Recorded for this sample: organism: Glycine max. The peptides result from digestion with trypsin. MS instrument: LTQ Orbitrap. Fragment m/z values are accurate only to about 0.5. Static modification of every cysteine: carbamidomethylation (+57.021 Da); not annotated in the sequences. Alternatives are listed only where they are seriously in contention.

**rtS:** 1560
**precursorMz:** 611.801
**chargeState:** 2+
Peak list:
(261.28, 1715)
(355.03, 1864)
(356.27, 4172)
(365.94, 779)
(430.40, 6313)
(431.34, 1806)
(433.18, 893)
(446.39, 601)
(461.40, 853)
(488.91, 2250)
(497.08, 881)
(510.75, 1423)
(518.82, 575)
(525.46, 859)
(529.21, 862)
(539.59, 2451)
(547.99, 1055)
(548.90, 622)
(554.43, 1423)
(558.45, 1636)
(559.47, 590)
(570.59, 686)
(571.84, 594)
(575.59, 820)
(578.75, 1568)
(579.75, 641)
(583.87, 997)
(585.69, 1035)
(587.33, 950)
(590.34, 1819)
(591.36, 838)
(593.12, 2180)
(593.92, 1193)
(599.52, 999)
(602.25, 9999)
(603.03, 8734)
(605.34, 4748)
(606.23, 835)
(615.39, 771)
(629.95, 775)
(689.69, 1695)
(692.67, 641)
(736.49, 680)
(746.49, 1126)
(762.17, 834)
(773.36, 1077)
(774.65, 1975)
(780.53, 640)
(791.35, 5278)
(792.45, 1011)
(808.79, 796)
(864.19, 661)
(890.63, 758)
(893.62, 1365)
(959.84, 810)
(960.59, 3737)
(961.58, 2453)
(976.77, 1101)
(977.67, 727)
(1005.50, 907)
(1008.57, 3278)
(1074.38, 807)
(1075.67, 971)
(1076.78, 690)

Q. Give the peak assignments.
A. 461.40: y5, 590.34: y6 +E, 746.49: y8 +GV, 893.62: y9 +F, 1008.57: y10 +D, 890.63: b9, 1005.50: b10 +D, 615.39: b6-H2O, 591.36: y6 isotope

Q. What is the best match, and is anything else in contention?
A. LTDFGVEGADAK
ID confidence: almost certain
Alternative assignments: none

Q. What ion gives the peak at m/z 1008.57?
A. That's y10 at m/z 1008.57, in other words the last 10 residues (DFGVEGADAK), charge 1+.

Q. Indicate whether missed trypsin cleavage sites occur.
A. Zero missed sites.

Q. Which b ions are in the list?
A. b9 and b10.

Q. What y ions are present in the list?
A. y5, y6, y8, y9 and y10.